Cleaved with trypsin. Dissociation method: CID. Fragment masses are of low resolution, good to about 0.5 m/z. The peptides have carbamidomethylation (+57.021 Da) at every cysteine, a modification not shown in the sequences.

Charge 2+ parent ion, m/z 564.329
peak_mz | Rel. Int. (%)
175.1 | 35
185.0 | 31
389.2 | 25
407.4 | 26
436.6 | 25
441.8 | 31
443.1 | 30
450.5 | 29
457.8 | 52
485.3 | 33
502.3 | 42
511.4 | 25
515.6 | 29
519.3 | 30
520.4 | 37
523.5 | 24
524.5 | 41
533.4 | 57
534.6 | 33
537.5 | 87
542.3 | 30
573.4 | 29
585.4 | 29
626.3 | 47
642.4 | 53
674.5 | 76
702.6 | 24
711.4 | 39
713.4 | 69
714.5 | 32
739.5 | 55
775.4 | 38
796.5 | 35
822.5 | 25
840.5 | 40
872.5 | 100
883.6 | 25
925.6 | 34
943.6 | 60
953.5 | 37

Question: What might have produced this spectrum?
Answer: [+27.9949]-RAPTTALTLR (probable)

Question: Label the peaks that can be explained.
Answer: 175.1 [y1], 389.2 [y3], 502.3 [y4], 573.4 [y5], 674.5 [y6], 775.4 [y7], 872.5 [y8], 943.6 [y9], 185.0 [b1], 626.3 [b6], 739.5 [b7], 840.5 [b8], 953.5 [b9], 822.5 [b8-H2O]

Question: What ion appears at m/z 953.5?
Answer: m/z 953.5 = b9; the first 9 residues (RAPTTALTL), charge 1+.

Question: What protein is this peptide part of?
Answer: SH3 and multiple ankyrin repeat domains protein 2 (Shank2, Q80Z38, Mus musculus), residues 360 to 369 (shared; other genes: 1).

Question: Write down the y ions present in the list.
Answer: y1, y3, y4, y5, y6, y7, y8 and y9.